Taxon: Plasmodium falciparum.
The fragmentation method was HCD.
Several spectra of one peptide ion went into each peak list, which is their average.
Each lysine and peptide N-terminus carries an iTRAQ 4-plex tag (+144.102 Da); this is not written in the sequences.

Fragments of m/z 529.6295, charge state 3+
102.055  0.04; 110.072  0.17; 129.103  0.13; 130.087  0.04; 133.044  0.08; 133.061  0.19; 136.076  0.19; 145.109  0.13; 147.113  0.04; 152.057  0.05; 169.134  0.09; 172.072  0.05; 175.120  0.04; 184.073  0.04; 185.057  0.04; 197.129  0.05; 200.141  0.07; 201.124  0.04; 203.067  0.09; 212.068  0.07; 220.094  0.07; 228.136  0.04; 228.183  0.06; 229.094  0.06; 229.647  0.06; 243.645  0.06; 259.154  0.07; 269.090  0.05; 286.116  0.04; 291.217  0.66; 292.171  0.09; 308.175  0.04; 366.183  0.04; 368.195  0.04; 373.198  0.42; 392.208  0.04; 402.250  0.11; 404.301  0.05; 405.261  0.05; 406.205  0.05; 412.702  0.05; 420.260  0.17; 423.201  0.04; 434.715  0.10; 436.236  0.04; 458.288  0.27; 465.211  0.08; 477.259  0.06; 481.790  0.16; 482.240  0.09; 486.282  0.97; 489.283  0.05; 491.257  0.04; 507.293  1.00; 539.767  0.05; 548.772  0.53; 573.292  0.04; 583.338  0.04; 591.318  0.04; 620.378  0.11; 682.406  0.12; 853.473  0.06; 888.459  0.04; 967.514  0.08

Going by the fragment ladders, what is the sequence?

The neutral mass of the precursor (m/z 529.6295, 3+) is 1585.867 Da.

y ions, from the C-terminus, starting at water plus a proton (19.018):
y1 291.217: +272.199 = K(+144.10)
y2 420.260: +129.043 = E
y3 507.293: +87.033 = S
y4 620.378: +113.085 = L/I
Gap between the last y ion and the whole peptide (MH+): 966.50 = an open gap

We read the b series from the N-terminus, starting from a proton (1.007):
b1 259.154: +258.147 = N with the terminal +144.10
b2 373.198: +114.044 = N
b3 486.282: +113.084 = L/I
b4 583.338: +97.056 = P
b5 682.406: +99.068 = V
b7 853.473: +171.067 = possibly G + N
b8 967.514: +114.041 = N

Combined: NNLPV<gap 171.067>NLSEK. These steps give only the mass of each gap. Read L as L or I.

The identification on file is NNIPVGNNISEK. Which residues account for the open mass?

GN accounts for the 171.067 gap (calc. 171.064).
Peptide mass: 1585.867 Da (calculated).

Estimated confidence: 0.99
Annotation: imm E (102.055) | whole tag (145.109) | internal PV-CO (169.134) | internal GN (172.072) | internal PV (197.129) | internal NI-CO (200.141) | internal IS (201.124) | internal NI (228.136) | internal NN (229.094) | b1 (259.154) | internal GNN (286.116) | y1 (291.217) | internal PVGN (368.195) | b2 (373.198) | y2-H2O (402.250) | y2 (420.260) | a3 (458.288) | internal PVGNN (482.240) | b3 (486.282) | y3-H2O (489.283) | y3 (507.293) | b4 (583.338) | y4 (620.378) | b5 (682.406) | b7 (853.473) | y7-NH3 (888.459) | b8 (967.514)